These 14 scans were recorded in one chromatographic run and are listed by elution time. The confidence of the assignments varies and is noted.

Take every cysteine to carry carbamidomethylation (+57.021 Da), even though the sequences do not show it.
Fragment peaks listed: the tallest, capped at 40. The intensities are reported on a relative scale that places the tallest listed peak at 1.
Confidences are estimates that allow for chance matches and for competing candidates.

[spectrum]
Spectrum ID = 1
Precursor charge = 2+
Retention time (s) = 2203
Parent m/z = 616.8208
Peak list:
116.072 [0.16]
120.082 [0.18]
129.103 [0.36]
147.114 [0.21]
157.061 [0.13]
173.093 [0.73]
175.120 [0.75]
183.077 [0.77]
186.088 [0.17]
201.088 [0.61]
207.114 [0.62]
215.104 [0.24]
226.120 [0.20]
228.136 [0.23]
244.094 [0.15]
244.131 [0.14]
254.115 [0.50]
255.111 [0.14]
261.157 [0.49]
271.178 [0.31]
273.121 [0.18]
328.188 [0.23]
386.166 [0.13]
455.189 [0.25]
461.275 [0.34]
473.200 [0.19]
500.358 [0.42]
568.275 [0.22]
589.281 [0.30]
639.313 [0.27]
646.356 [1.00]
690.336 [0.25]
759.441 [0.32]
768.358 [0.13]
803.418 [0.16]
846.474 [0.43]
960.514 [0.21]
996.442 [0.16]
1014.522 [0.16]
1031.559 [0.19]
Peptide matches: {"INEAITPESEK via the M+2 peak": "strong"}
Molecular formula: C52H87N13O21
Theoretical neutral mass: 1229.6139 Da
Protein's organism: Candida albicans
Stretches of unproven order: I1-N2, E3-A4, P7-E10
Fragment annotation: 129.10 = y1-H2O | 147.11 = y1 | 228.14 = b2 | 589.28 = y5 | 690.34 = y6 | 803.42 = y7

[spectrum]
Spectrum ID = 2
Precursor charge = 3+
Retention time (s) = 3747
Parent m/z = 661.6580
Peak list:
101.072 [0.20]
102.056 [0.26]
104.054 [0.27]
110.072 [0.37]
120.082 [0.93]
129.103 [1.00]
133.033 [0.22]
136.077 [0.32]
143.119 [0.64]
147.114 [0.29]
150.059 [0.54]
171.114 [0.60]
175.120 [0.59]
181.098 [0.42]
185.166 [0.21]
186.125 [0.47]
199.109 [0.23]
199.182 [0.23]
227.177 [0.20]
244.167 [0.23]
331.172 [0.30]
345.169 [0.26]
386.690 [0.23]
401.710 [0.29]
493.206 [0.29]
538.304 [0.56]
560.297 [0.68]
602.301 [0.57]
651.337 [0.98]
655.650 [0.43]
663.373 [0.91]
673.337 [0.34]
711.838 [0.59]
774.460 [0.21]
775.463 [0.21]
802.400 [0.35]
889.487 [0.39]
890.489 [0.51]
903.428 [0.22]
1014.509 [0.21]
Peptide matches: {"RGGEDREPAPELDWGAAR via the M+1 peak": "weak"}
Fragment annotation: 102.06 = imm(E) | 175.12 = y1 | 560.30 = y5 | 655.65 = precursor-NH3+++ | 711.84 = b13++ | 1014.51 = y9

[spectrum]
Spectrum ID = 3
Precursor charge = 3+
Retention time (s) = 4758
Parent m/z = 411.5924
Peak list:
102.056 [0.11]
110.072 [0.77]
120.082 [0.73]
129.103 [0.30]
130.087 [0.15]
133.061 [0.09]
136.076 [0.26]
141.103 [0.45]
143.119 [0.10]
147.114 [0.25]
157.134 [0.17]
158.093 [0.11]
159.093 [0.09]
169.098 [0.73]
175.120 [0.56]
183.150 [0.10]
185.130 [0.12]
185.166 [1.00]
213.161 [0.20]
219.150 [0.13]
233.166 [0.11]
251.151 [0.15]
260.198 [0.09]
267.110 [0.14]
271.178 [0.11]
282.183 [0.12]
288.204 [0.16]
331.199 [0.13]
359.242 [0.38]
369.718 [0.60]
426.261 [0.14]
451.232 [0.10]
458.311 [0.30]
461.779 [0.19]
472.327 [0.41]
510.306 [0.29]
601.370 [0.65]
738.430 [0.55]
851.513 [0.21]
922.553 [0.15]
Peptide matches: {"VLPALHEIAIR via the M+1 peak": "very strong"}
Molecular formula: C57H98N16O14
Theoretical neutral mass: 1230.7448 Da
Protein's organism: Candida albicans
Stretches of unproven order: V1-L2
Fragment annotation: 102.06 = imm(E) | 110.07 = imm(H) | 141.10 = int(PA-CO) | 157.13 = int(AL-CO) | 158.09 = y1-NH3 | 169.10 = int(PA) | 175.12 = y1 | 185.13 = int(AL) | 185.17 = a2 | 213.16 = b2 | 251.15 = int(LH) | 267.11 = int(HE) | 271.18 = y2-NH3 | 282.18 = int(LPA) | 288.20 = y2 | 359.24 = y3 | 369.72 = y6++ | 426.26 = y7++ | 451.23 = int(ALHE) | 461.78 = y8++ | 472.33 = y4 | 510.31 = y9++ | 601.37 = y5 | 738.43 = y6 | 851.51 = y7 | 922.55 = y8

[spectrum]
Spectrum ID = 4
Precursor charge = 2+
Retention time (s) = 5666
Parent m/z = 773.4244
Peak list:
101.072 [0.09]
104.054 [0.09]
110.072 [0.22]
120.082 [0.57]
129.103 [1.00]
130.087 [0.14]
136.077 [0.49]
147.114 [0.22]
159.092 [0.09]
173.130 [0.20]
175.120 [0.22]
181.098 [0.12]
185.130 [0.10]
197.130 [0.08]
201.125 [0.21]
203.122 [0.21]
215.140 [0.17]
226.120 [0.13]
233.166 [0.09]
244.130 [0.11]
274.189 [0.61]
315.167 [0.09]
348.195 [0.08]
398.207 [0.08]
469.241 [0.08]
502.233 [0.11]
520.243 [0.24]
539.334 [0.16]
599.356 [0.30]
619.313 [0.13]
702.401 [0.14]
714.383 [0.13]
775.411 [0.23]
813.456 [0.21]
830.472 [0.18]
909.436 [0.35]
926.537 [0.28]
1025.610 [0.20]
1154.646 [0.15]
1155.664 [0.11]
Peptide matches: {"FDKEVIVDLPDVR via the M+1 peak": "very strong"}
Molecular formula: C70H113N17O22
Theoretical neutral mass: 1543.8246 Da
Protein's organism: Candida albicans
Stretches of unproven order: F1-K3, L9-D11
Fragment annotation: 120.08 = imm(F) | 175.12 = y1 | 274.19 = y2 | 469.24 = y4-NH3 | 502.23 = b4-H2O | 520.24 = b4 | 599.36 = y5 | 619.31 = b5 | 714.38 = y6 | 813.46 = y7 | 926.54 = y8 | 1025.61 = y9 | 1154.65 = y10

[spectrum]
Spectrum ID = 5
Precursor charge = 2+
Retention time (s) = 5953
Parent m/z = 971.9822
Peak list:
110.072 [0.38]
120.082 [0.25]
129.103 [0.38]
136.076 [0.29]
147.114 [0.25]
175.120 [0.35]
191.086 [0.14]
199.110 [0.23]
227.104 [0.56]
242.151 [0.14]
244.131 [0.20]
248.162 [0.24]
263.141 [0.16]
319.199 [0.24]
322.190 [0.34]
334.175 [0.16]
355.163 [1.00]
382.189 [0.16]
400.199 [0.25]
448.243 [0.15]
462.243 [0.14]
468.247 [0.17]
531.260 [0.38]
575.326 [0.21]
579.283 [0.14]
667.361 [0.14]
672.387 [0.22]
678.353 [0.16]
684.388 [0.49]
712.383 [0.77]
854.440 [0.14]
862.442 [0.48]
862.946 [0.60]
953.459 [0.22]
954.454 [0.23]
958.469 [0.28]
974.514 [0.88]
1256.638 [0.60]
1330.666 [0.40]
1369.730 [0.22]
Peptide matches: {"MSPEQIGQLHELMEATK via the M+1 peak": "very strong"}
Molecular formula: C82H136N22O28S2
Theoretical neutral mass: 1940.9336 Da
Protein's organism: Candida albicans
Stretches of unproven order: M1-S2, P3-Q5, G7-L9, H10-L12
Fragment annotation: 110.07 = imm(H) | 129.10 = y1-H2O | 147.11 = y1 | 191.09 = a2 | 248.16 = y2 | 319.20 = y3 | 355.16 = int(PEQ) | 448.24 = y4 | 468.25 = int(PEQI) | 579.28 = y5 | 862.44 = y15++ | 862.95 = y15++ iso1 | 958.47 = y8 | 1256.64 = y11 | 1369.73 = y12

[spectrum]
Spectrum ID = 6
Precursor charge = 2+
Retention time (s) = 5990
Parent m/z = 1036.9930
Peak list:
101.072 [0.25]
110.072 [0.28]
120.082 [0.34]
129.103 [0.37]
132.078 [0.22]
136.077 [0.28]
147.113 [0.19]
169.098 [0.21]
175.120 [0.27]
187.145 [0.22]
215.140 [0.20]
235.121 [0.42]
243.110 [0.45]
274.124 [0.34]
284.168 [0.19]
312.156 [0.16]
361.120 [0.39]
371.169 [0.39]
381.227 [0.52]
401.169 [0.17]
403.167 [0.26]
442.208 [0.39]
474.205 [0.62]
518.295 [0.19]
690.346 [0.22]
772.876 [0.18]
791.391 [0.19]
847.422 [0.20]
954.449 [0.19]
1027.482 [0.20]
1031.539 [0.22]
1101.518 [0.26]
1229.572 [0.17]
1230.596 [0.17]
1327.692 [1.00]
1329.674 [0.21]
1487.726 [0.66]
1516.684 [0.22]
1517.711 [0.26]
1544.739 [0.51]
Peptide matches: {"NQQALGTMAECIELMPHK via the M+2 peak": "moderate"}
Fragment annotation: 101.07 = imm(Q) | 110.07 = imm(H) | 129.10 = y1-H2O | 147.11 = y1 | 243.11 = b2 | 284.17 = y2 | 361.12 = int(AEC) | 371.17 = b3 | 381.23 = y3 | 403.17 = int(ECI) | 442.21 = b4 | 474.21 = int(AECI) | 1027.48 = precursor-NH3++ | 1516.68 = y13

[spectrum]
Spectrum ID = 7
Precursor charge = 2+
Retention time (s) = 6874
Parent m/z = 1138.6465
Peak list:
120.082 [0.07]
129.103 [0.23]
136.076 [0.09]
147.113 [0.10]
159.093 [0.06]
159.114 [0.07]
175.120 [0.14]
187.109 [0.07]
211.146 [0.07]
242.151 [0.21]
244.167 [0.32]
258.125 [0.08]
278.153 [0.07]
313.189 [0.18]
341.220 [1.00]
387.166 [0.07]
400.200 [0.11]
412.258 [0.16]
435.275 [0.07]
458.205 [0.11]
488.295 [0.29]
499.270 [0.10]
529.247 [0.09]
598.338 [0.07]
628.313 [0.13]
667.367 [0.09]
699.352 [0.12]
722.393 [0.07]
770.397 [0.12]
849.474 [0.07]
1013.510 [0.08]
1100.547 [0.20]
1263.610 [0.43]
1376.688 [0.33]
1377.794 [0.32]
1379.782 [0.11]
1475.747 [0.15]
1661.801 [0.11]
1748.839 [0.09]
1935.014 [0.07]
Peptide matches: {"AAVAWEAAKPLVIEDVTVAPPK via the M+1 peak": "very strong"}
Molecular formula: C106H171N25O30
Theoretical neutral mass: 2274.2624 Da
Protein's organism: Candida albicans
Stretches of unproven order: A1-V3, P10-V18
Fragment annotation: 129.10 = y1-H2O | 147.11 = y1 | 159.09 = imm(W) | 211.15 = int(PL) | 242.15 = b3 | 244.17 = y2 | 258.13 = int(AW) | 313.19 = b4 | 341.22 = y3 | 387.17 = int(AWE) | 412.26 = y4 | 458.21 = int(AWEA) | 499.27 = b5 | 628.31 = b6 | 667.37 = int(PLVIED) | 699.35 = b7 | 770.40 = b8 | 1377.79 = y13

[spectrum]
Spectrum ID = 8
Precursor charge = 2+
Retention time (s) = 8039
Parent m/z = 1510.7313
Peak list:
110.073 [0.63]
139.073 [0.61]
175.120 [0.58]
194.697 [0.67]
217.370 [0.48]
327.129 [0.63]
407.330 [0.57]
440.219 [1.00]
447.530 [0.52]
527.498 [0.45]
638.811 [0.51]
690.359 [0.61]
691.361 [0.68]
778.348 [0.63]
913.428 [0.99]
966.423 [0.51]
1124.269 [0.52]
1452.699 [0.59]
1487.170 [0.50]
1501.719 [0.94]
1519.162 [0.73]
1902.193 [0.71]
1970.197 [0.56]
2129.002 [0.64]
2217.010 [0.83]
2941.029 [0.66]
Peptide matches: {"NPDLIHLSPANPLN(deam)EDVLETAMSNEER via the M+1 peak": "very weak", "NPDLIHLSPANPLNEDVLETAMSN(deam)EER via the M+1 peak": "very weak", "NPDLIHLSPANPLNEDVLETAMSNEER via the M+2 peak": "very weak", "NPDLIHLSPAN(deam)PLNEDVLETAMSNEER via the M+1 peak": "very weak"}
A deamidated peptide is hard to tell from a heavier isotope of the unmodified one.
Fragment annotation (best match): 110.07 = imm(H) | 175.12 = y1 | 327.13 = b3 | 440.22 = b4 | 690.36 = b6 | 691.36 = b6 iso1 | 1501.72 = precursor-NH3++ | 2217.01 = y20

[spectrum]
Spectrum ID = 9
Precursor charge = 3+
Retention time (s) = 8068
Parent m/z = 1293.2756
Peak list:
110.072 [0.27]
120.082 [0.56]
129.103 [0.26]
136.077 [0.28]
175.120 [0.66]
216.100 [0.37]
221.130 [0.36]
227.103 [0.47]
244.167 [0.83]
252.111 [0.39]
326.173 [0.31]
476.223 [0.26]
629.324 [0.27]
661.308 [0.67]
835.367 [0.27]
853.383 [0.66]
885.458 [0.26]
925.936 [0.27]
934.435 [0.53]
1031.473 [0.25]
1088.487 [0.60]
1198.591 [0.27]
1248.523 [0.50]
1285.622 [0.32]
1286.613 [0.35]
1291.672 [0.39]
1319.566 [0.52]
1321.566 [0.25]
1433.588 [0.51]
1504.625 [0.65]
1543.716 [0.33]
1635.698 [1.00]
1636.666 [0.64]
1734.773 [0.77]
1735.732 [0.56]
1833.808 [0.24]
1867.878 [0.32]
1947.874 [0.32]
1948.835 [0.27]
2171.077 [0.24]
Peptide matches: {"SQSSLFEDLLSNDNLQSEPEVEQSGQQQQQEQPK via the M+3 peak": "weak"}
Fragment annotation: 120.08 = imm(F) | 129.10 = y1-H2O | 216.10 = b2 | 244.17 = y2 | 326.17 = int(PEV) | 629.32 = y5 | 885.46 = y7 | 925.94 = y16-NH3++ | 934.44 = y16++ | 1198.59 = y10 | 1285.62 = y11 | 1286.61 = precursor-NH3+++ | 1734.77 = y30-NH3++ | 1867.88 = y16

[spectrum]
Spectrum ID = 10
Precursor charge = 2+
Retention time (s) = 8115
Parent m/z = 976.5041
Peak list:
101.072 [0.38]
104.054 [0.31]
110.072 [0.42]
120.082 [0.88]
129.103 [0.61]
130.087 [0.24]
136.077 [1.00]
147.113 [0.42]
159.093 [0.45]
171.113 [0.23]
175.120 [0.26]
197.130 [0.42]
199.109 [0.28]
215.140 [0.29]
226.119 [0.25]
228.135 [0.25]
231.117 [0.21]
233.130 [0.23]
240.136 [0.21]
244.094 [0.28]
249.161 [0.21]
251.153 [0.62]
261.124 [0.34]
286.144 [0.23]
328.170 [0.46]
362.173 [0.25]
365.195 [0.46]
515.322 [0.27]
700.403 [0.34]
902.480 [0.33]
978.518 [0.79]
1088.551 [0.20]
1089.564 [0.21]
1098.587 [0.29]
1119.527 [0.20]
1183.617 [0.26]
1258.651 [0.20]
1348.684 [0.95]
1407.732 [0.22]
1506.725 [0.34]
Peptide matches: {"ITMVGTPYWMAPEIVSR via the M+1 peak": "strong"}
Molecular formula: C89H139N21O24S2
Theoretical neutral mass: 1949.9743 Da
Protein's organism: Candida albicans
Stretches of unproven order: I1-T2, M3-T6, P7-W9, M10-A11, P12-S16
Fragment annotation: 104.05 = imm(M) | 136.08 = imm(Y) | 159.09 = imm(W) | 175.12 = y1 | 197.13 = b2-H2O | 215.14 = b2 | 328.17 = b3-H2O | 362.17 = int(TPY) | 700.40 = y6 | 902.48 = y8 | 1348.68 = y11

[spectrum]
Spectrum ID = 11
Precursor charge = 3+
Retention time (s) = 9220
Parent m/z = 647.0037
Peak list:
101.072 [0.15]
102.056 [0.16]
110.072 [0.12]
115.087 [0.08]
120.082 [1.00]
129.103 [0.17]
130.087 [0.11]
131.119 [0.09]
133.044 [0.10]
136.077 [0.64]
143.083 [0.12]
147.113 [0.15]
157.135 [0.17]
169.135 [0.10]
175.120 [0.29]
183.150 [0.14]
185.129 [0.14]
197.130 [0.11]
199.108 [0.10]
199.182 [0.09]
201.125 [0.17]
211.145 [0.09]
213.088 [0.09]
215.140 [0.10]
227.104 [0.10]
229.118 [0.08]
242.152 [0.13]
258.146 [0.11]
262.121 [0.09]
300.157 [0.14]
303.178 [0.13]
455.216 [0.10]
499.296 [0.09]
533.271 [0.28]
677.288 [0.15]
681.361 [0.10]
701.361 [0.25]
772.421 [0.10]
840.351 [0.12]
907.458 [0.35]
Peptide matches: {"LADILSVLATTYSDEGNR via the M+1 peak": "strong"}
Molecular formula: C83H136N22O31
Theoretical neutral mass: 1936.9742 Da
Protein's organism: Candida albicans
Stretches of unproven order: L1-A2, I4-T11, S13-N17
Fragment annotation: 102.06 = imm(E) | 136.08 = imm(Y) | 157.14 = a2 | 175.12 = y1 | 185.13 = b2 | 300.16 = b3 | 677.29 = y6 | 840.35 = y7

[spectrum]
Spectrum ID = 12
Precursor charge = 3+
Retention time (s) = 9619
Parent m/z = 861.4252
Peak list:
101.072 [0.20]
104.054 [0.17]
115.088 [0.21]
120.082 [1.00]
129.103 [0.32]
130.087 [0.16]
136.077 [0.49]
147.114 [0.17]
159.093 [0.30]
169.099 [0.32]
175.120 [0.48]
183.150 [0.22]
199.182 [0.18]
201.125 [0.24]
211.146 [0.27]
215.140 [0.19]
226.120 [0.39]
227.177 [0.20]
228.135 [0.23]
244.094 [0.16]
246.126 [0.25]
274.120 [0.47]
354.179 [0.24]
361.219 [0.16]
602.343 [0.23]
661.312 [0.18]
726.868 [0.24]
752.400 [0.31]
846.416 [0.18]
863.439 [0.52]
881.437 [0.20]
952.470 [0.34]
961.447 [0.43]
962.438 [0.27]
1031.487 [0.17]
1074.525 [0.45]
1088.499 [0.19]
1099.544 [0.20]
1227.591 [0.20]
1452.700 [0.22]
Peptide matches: {"TTPAVTLCDGLPQQFAEYLDSVR via the M+1 peak": "strong"}
Molecular formula: C113H177N29O38S
Theoretical neutral mass: 2580.2530 Da
Protein's organism: Candida albicans
Stretches of unproven order: T1-L11, P12-Q13, Y18-D20, S21-V22
Fragment annotation: 101.07 = imm(Q) | 120.08 = imm(F) | 136.08 = imm(Y) | 175.12 = y1 | 354.18 = int(PQQ) | 361.22 = y3 | 726.87 = y12++ | 752.40 = y6 | 863.44 = y7-H2O | 881.44 = y7 | 952.47 = y8 | 1099.54 = y9 | 1227.59 = y10 | 1452.70 = y12

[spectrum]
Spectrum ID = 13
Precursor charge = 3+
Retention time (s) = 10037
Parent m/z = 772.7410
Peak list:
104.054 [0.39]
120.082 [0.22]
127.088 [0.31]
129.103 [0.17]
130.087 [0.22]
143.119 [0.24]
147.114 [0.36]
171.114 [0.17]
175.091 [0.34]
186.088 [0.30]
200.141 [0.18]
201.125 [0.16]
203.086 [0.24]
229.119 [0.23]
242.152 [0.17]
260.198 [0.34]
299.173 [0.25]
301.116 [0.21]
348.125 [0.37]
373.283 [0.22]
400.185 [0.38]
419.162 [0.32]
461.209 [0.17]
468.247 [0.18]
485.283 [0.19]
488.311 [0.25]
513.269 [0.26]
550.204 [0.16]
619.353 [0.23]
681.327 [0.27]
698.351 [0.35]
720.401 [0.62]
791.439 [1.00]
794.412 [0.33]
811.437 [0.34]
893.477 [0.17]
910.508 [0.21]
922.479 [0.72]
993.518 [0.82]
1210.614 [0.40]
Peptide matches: {"LDGNIANIVN(deam)GAGLAMATMDIIK": "strong"}
Molecular formula: C99H170N26O33S2
Theoretical neutral mass: 2315.1865 Da
Protein's organism: Candida albicans
Stretches of unproven order: L1-D2, G3-N4, A6-N7, N10-G13
Fragment annotation: 104.05 = imm(M) | 129.10 = y1-H2O | 130.09 = y1-NH3 | 143.12 = int(GL-CO) | 147.11 = y1 | 171.11 = int(GL) | 175.09 = int(AM-CO) | 186.09 = int(AN) | 201.13 = a2 | 203.09 = int(AM) | 229.12 = b2 | 242.15 = int(AGL) | 260.20 = y2 | 299.17 = int(NIA) | 301.12 = int(N(deam)GAG) | 348.13 = int(TMD) | 373.28 = y3 | 400.19 = b4 | 419.16 = int(ATMD) | 461.21 = int(TMDI) | 488.31 = y4 | 513.27 = b5 | 619.35 = y5 | 681.33 = b7-NH3 | 698.35 = b7 | 720.40 = y6 | 791.44 = y7 | 794.41 = b8-NH3 | 811.44 = b8 | 893.48 = b9-NH3 | 910.51 = b9 | 922.48 = y8 | 993.52 = y9 | 1210.61 = b13

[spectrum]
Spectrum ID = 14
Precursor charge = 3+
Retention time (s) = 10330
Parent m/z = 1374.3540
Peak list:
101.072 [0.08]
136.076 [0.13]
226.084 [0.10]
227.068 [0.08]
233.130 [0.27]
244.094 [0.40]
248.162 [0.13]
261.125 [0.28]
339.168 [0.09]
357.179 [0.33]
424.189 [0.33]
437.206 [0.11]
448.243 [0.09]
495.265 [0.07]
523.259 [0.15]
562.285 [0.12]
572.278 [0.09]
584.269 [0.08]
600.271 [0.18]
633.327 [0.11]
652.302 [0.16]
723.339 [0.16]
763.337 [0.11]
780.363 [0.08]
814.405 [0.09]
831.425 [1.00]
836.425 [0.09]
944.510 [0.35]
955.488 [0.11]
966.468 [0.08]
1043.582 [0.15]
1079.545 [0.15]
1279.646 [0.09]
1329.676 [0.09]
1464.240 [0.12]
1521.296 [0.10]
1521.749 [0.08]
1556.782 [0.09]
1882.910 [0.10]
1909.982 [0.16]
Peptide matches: {"QDLPYYVEALGNVVSNTQFAPHEFNEIVLPTANAETK via the M+2 peak": "weak", "QDLPYYVEALGN(deam)VVSNTQFAPHEFNEIVLPTANAETK via the M+1 peak": "very weak", "QDLPYYVEALGNVVSN(deam)TQFAPHEFNEIVLPTANAETK via the M+1 peak": "very weak"}
A deamidated peptide is hard to tell from a heavier isotope of the unmodified one.
Protein's organism: Candida albicans
Fragment annotation (best match): 101.07 = a1 | 136.08 = imm(Y) | 226.08 = b2-H2O | 227.07 = b2-NH3 | 233.13 = int(PY-CO) | 244.09 = b2 | 248.16 = y2 | 261.13 = int(PY) | 339.17 = b3-H2O | 357.18 = b3 | 424.19 = int(PYY) | 437.21 = b4-NH3 | 448.24 = y4 | 523.26 = int(PYYV) | 562.29 = y5 | 584.27 = int(PTANAE) | 600.27 = b5-NH3 | 633.33 = y6 | 652.30 = int(PYYVE) | 723.34 = int(PYYVEA) | 763.34 = b6-NH3 | 780.36 = b6 | 814.41 = y8-NH3 | 831.43 = y8 | 944.51 = y9 | 955.49 = y17++ | 1043.58 = y10 | 1279.65 = y23++ | 1464.24 = y27++ | 1909.98 = y17

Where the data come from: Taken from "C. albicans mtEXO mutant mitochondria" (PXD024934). The biological material was derived from Candida albicans. Sample details: material: isolated mitochondria; extract: FASP trypsin digest. Proteins were cut into peptides with trypsin. The instrument in this experiment was LTQ Orbitrap Elite; ions were fragmented by HCD.